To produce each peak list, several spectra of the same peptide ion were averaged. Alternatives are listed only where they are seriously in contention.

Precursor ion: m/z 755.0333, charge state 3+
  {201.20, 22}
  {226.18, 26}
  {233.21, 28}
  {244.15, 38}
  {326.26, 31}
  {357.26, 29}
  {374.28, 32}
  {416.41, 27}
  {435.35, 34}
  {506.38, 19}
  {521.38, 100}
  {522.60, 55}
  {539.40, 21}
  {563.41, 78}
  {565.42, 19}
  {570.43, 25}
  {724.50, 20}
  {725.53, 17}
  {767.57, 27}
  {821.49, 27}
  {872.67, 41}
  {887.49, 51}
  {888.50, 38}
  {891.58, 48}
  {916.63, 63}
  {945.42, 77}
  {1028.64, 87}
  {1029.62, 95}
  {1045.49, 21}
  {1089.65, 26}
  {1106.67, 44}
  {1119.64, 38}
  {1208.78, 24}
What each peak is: y9 1106.67, b7 945.42, b14 2+ 872.67, y9-NH3 1089.65, b9-H2O 2+ 570.43
Match: N[+0.9840]YYHDNHVIQDMLVPLYK
Reliability: 30%
Competing matches: NYYHDN[+0.9840]HVIQDMLVPLYK (prob. 25%)

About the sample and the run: Origin (species): Zea mays. Precursor fragmentation: HCD. Fragment tolerance: 0.5 m/z.